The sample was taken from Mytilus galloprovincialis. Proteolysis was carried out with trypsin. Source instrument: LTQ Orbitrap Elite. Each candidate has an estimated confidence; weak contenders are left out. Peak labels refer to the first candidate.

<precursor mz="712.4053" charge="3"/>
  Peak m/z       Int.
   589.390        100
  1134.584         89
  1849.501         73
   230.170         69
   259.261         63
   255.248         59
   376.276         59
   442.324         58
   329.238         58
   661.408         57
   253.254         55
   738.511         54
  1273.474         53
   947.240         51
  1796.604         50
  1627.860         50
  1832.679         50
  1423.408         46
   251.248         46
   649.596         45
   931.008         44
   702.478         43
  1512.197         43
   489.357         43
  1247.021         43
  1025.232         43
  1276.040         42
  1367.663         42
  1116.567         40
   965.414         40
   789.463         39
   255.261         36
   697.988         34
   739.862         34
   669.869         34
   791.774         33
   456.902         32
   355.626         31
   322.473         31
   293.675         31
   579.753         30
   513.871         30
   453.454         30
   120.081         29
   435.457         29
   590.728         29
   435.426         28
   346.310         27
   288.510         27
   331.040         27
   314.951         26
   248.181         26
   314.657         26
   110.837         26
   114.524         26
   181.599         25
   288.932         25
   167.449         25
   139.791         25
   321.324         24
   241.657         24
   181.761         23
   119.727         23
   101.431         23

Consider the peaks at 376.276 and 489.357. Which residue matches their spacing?
Spacing 113.081 -> leucine or isoleucine (L/I), residue mass 113.084.

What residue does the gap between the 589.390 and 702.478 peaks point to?
The gap comes to 113.088. The residue that fits is leucine or isoleucine (L/I), residue mass 113.084.

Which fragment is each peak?
F immonium 120.081 | tag ion 230.170 | b1 329.238 | y1 376.276 | b2 442.324 | y2 489.357 | b3 589.390 | y4 661.408 | b4 702.478 | y5 789.463 | b8-H2O 1116.567 | b8 1134.584

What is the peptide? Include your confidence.
[TMT6plex]-VLFIDDDSIVQGDIK[TMT6plex]
Probability correct: 0.99
Other candidates: -

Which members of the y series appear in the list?
y1, y2, y4 and y5.

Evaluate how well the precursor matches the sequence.
From the calculated m/z, 712.4049, an error of +0.6 ppm follows.

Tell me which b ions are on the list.
b1, b2, b3, b4 and b8.

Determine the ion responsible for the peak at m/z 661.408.
m/z 661.408 is identified as y4, representing the last 4 residues (GDIK), charge 1+.